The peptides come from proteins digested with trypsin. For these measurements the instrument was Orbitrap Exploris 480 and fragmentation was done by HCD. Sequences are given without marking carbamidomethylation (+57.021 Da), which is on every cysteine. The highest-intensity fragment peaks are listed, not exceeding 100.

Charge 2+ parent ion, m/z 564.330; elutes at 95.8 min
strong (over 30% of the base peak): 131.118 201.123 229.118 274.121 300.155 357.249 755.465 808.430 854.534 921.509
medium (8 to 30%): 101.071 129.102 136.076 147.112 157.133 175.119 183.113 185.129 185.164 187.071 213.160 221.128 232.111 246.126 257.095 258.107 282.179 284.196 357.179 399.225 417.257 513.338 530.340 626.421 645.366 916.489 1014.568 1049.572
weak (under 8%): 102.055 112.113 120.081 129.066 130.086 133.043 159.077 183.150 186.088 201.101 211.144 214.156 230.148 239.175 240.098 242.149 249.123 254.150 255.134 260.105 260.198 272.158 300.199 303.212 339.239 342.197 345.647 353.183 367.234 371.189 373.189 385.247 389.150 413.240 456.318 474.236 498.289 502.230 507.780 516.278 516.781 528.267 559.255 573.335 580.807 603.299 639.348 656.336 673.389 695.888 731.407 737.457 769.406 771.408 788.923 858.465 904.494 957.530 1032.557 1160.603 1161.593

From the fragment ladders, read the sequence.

The neutral mass is 1126.645 Da for the 2+ precursor at m/z 564.330.

y series, read from the C-terminus, starting from water plus a proton (19.018):
y1 147.112: +128.094 = K
y2 260.198: +113.086 = L/I
y3 357.249: +97.051 = P
y4 456.318: +99.069 = V
y5 513.338: +57.020 = G
y6 626.421: +113.083 = L/I
y7 755.465: +129.044 = E
y8 854.534: +99.069 = V
y9 1014.568: +160.034 = C(+57.02)
From the final y ion to the whole peptide (MH+): 113.08 = L/I

b-ion series, N-terminus onward, starting at 1.007 (a proton):
b2 274.121: +273.114 = a gap, perhaps C(+57.02) + L/I, or S + W
b3 373.189: +99.068 = V
b4 502.230: +129.041 = E
b 771.408: +269.178 = a gap, perhaps L/I + R
Subtracting water and the last b ion from MH+: 338.23 = a gap, left open

Record: peptide LCVELGVPLK, matched; mass 1126.642 Da, calculated. The ladders do not distinguish L from I.

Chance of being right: 99%
Identified fragments: y3 357.249; y8 854.534; b2 274.121; y7 755.465; y6 626.421; y9 1014.568; y5 513.338; a2 246.126; internal-VELG 399.225; y1 147.112; y1-H2O 129.102; b4 502.230; b3 373.189; internal-CVE 389.150; y7-H2O 737.457; internal-LGVP 367.234; C(cam) immonium 133.043; internal-GVP 254.150; E immonium 102.055; y1-NH3 130.086; y3-H2O 339.239; y4 456.318; y2 260.198; a4 474.236; b7 771.408; y9 2+ 507.780
Likely also present: IDALVEQLYDINKR [z=3] - y1 175.119; b2 229.118; b3 300.155; y2 303.212; b4 413.240; y3 417.257; y4 530.340; y5 645.366; b7 769.406; y6 808.430; y7 921.509; y8 1049.572